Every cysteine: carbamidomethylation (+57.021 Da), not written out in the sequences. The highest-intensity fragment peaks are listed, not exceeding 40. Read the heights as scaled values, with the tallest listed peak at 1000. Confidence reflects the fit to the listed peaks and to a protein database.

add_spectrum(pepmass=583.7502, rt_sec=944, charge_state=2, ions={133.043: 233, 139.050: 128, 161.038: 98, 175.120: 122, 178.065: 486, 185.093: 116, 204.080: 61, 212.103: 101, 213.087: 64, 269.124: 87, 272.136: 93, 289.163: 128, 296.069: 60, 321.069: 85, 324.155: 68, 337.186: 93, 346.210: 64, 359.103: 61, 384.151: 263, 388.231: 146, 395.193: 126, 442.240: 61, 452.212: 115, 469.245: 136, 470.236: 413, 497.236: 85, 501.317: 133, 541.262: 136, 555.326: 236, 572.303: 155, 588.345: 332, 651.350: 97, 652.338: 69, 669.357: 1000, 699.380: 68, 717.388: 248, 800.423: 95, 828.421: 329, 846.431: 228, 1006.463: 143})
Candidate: CCT(+27.99)ESLVNR
Confidence: high
PTMs: formylation on T3 | Monoisotopic mass: 1165.4856 Da | Precursor mass error: +0.2 ppm | Explained intensity: 34% | Cleavages seen: 8 of 8 | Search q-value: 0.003 | Observed mass: 1165.486 Da
Fragment matches: y_5 = 588.345 | y_7-H2O = 828.421 | y_6 = 717.388 | a_1 = 133.043 | y_7 = 846.431 | y_3 = 388.231 | y_8 = 1006.463 | y_4 = 501.317 | y_2 = 289.163 | y_1 = 175.120 | y_2-NH3 = 272.136 | b_2 = 321.069 | y_6-H2O = 699.380

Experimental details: The sample material stems from Homo sapiens. Sample conditions: material: serum; clinical group: HLA-conferred type 1 diabetes risk. The peptides come from proteins digested with trypsin. Instrument used: Q Exactive HF. Fragmentation used: HCD.